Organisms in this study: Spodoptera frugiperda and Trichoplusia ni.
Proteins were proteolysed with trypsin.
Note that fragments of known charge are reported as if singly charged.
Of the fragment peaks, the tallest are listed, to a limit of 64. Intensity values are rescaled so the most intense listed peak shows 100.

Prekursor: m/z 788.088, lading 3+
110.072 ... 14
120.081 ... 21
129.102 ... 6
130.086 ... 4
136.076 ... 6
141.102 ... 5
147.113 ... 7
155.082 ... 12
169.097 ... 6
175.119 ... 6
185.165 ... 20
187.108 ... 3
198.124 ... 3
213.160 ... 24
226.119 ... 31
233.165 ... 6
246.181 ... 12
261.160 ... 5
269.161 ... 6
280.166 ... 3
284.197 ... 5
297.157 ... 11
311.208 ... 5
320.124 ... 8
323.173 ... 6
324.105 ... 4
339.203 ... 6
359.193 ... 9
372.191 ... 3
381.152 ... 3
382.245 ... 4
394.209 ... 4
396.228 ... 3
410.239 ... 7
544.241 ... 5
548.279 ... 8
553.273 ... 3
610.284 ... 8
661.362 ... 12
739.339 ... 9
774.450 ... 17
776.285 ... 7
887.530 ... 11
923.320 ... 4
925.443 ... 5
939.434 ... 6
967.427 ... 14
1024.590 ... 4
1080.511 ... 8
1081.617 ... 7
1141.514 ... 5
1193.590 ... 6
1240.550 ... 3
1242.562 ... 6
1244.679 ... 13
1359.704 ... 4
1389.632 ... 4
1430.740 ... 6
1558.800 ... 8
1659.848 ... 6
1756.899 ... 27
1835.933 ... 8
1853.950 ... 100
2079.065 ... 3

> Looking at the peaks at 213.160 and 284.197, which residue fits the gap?
The gap is 71.037, which matches alanine (A), residue mass 71.037.

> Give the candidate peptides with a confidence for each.
IVAPGAPPTGAADYGHLLLTNSAR
Posterior probability: 99%

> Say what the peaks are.
175.12 y1 +R
548.28 y5
661.36 y6 +L
774.45 y7 +L
887.53 y8 +L
1024.59 y9 +H
1081.62 y10 +G
1244.68 y11 +Y
1359.70 y12 +D
1430.74 y13 +A
1558.80 y15 +GA
1659.85 y16 +T
1756.90 y17 +P
1853.95 y18 +P
2079.07 y21 +PGA
213.16 b2 +IV
284.20 b3 +A
1835.93 y18-H2O
185.17 a2
141.10 int. AP-CO
155.08 int. PG
169.10 int. AP
226.12 int. APG
297.16 int. APGA
323.17 int. PGAP
110.07 imm. H
136.08 imm. Y

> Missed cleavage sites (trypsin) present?
No.

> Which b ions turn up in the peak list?
b2 and b3.